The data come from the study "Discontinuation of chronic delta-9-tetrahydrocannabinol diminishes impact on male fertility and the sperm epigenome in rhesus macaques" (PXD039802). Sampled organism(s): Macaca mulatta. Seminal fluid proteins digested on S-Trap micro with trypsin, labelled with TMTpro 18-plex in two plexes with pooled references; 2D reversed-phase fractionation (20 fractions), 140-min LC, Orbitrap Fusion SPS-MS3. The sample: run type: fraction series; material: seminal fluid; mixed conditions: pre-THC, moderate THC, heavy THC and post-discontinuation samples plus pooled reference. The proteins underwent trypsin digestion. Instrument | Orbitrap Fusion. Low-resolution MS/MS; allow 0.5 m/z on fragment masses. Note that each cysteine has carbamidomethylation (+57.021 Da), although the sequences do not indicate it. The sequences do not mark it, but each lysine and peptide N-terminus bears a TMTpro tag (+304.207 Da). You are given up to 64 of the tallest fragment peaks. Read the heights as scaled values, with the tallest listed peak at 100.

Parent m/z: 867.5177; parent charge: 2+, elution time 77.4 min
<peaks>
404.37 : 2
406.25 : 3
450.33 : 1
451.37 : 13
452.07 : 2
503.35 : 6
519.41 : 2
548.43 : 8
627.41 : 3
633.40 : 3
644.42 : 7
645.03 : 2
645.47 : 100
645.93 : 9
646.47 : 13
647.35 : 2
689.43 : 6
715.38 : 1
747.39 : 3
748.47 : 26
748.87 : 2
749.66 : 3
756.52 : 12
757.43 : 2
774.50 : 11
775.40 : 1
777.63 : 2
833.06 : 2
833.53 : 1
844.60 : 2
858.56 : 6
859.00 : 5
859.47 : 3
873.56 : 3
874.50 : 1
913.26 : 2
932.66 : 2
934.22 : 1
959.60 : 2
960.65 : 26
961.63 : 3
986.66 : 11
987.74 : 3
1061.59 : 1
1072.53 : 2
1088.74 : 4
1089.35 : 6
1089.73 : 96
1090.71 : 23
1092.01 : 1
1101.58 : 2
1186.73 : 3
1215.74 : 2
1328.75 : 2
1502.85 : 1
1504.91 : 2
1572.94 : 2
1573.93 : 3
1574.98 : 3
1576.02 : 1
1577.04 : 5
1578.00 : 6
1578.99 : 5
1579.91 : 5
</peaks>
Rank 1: TINDLVEPPK
P(correct): 99%
Close rivals: none
Elemental formula: C66[13C]14H134N14[15N]4O23
Mass error: -0.7 ppm
Cleavages seen: 9 of 9
Observed mass: 1733.021 Da
Cleavage: one end was not made by the enzyme
Annotated peaks: b1 (406.25); y1 (451.37); b2 (519.41); y2 (548.43); y3-H2O (627.41); b3 (633.40); y3 (645.47); b4 (748.47); y4-H2O (756.52); y4 (774.50); y4 isotope (775.40); b5-NH3 (844.60); parent-H2O 2+ (858.56); y5 (873.56); y5 isotope (874.50); b6 (960.65); b6 isotope (961.63); y6 (986.66); y6 isotope (987.74); b7 (1089.73); b7 isotope (1090.71); b8 (1186.73); y8 (1215.74)